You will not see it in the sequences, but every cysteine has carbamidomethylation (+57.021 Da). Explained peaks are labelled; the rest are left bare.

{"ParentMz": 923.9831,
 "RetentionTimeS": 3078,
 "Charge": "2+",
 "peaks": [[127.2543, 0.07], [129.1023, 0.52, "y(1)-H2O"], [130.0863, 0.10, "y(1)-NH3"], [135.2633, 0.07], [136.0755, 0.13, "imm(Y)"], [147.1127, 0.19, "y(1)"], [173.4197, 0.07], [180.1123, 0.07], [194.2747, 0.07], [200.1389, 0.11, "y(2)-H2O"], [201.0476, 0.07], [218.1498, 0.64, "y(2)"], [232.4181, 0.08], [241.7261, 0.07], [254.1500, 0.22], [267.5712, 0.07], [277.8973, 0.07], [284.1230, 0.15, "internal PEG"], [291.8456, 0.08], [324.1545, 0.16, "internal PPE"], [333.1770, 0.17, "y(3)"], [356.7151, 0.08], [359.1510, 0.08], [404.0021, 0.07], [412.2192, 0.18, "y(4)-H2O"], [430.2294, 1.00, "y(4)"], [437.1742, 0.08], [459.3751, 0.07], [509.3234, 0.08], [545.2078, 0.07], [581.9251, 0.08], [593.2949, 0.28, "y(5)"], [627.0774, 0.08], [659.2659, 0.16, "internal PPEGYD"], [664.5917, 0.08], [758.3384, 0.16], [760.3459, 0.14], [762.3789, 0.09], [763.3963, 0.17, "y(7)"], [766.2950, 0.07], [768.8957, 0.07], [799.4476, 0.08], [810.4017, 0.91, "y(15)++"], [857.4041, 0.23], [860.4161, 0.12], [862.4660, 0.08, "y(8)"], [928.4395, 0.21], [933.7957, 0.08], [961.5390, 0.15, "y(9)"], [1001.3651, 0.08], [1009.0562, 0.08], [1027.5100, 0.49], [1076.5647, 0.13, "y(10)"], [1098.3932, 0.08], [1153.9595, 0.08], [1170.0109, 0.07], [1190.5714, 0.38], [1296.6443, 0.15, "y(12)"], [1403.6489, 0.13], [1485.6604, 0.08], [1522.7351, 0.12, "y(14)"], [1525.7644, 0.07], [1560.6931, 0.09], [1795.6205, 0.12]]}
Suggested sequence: VKPPEGYDVVAVYPN(deam)AK (confidence 99%)
Calculated monoisotopic mass: 1845.9513 Da | Mass error: +0.2 ppm | Share of listed intensity explained: 54% | Protein's organism: Homo sapiens | Observed mass: 1845.952 Da | Residues the ladder does not order: V1-K2, P4-E5, G6-Y7, A11-V12

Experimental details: Organism(s): Homo sapiens. Conditions of this sample: clinical group: histologically normal; time: adult; material: colon; extract: basic reversed-phase peptide fractionation; method: basic reversed-phase fractionation, LTQ Orbitrap Elite; fraction: 07. The sample was digested using trypsin. Which fragmentation method? HCD.